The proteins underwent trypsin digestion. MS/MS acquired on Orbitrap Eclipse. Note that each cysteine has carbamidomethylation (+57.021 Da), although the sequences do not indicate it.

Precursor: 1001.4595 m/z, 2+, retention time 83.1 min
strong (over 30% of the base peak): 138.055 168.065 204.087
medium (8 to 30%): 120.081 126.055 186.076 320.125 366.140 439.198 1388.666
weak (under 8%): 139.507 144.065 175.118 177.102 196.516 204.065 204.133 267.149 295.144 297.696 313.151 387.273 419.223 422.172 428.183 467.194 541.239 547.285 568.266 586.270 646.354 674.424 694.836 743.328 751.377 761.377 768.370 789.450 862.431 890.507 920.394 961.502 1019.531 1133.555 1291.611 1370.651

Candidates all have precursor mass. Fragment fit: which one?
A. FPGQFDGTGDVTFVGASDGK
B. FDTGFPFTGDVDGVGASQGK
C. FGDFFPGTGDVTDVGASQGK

C: FGDFFPGTGDVTDVGASQGK. Matched ions (b and y): 1 for A, 4 for B and 14 for C.

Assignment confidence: 99%
Explained peaks: 204.133 y(2), 419.223 y(4), 547.285 y(6), 646.354 y(7), 761.377 y(8), 862.431 y(9), 961.502 y(10), 1133.555 y(12), 1291.611 y(14), 1388.666 y(15), 694.836 y(15)^2+, 768.370 y(16)^2+, 320.125 b(3), 467.194 b(4), 1370.651 y(15)-H2O, 177.102 a(2), 439.198 a(4), 313.151 internal PGTG, 120.081 imm. F